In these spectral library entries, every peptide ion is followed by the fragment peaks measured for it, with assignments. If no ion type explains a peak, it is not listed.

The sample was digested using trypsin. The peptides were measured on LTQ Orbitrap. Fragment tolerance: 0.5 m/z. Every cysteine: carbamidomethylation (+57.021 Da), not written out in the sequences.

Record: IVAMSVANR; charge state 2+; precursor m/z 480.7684
213.2 : 872 <b2> / 289.4 : 265 <y2> / 360.4 : 484 <y3> / 459.1 : 834 <y4> / 471.6 : 9999 <precursor-18^2> / 546.3 : 737 <y5> / 601.5 : 513 <b6> / 677.6 : 749 <y6>
748.5 : 3498 <y7> / 749.4 : 265 <y7 13C>
Conf.: very high

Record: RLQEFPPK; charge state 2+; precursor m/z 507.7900
226.2 : 720 <y2-18> / 244.3 : 1010 <y2> / 323.4 : 1296 <y3-18> / 341.3 : 4436 <y3> / 386.2 : 908 <b6^2> / 398.2 : 619 <b3> / 488.4 : 6679 <y4> / 499.2 : 5341 <precursor-18^2>
527.3 : 9999 <b4> / 646.5 : 562 <a5> / 674.4 : 9999 <b5> / 675.6 : 3049 <b5 13C> / 771.5 : 1817 <b6> / 772.6 : 500 <b6 13C>
Conf.: high